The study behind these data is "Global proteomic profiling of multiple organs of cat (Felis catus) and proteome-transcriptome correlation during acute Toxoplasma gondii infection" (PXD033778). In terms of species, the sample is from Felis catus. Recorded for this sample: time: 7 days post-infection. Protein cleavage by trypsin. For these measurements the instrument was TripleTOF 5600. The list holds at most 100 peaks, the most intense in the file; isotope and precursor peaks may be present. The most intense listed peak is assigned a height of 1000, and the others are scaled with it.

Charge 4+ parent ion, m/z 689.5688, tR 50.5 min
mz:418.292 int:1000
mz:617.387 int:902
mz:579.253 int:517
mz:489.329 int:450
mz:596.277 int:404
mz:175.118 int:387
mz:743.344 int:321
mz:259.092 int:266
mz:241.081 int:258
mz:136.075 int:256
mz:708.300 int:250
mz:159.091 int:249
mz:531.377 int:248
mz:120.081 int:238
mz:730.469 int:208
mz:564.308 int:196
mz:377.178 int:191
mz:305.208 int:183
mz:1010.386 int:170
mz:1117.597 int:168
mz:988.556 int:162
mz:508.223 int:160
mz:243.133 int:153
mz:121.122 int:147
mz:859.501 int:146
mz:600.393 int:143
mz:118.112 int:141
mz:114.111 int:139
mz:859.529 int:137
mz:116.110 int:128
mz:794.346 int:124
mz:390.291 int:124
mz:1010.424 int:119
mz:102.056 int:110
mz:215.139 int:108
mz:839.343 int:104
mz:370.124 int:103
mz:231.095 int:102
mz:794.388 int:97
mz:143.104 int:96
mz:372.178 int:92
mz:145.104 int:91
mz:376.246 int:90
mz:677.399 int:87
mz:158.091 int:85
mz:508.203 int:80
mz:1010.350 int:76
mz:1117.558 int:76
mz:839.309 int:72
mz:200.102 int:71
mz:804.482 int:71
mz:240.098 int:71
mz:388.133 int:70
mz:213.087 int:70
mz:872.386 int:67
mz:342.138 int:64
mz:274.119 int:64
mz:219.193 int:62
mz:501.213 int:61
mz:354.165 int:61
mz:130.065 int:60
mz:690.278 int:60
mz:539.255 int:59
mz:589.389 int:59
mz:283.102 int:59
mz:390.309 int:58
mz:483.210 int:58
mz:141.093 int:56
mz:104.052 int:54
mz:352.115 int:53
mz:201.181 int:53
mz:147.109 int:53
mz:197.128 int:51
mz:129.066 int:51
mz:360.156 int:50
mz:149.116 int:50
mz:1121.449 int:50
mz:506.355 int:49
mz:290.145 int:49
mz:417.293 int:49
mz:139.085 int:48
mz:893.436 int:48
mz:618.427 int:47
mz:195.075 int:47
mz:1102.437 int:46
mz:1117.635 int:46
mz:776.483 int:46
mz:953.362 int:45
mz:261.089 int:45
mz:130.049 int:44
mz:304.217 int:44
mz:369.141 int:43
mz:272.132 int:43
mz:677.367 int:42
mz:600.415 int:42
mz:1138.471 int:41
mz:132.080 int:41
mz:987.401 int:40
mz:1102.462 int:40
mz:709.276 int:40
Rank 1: (itraq8)-IAQLEEELEEEQGNMEAMSDR, probability 99%
Mass error: -6.2 ppm; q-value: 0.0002; Precursor neutral mass: 2754.246 Da; Residues whose order the peaks leave open: L8-E11
Peak assignments: imm(E) 102.06 | imm(M) 104.05 | tag reporter 114.11 | tag reporter 116.11 | tag reporter 118.11 | tag reporter 121.12 | y(1)-NH3+ 158.09 | y(1)+ 175.12 | internal AQ 200.10 | internal LE-CO 215.14 | internal EE-CO 231.10 | internal EE-H2O 241.08 | internal LE 243.13 | internal EE 259.09 | internal ME 261.09 | y(2)-H2O+ 272.13 | y(2)+ 290.15 | internal LEE-H2O 354.17 | y(3)-NH3+ 360.16 | internal EEE-H2O 370.12 | internal LEE 372.18 | y(3)+ 377.18 | internal EEE 388.13 | a(1)+ 390.31 | b(1)+ 418.29 | b(2)+ 489.33 | y(4)+ 508.22 | y(5)+ 579.25 | a(3)+ 589.39 | b(3)+ 617.39 | y(6)+ 708.30 | b(4)+ 730.47 | y(7)+ 839.34 | b(5)+ 859.53 | y(8)+ 953.36 | b(6)+ 988.56 | y(9)+ 1010.39 | b(7)+ 1117.60 | y(10)-NH3+ 1121.45 | y(10)+ 1138.47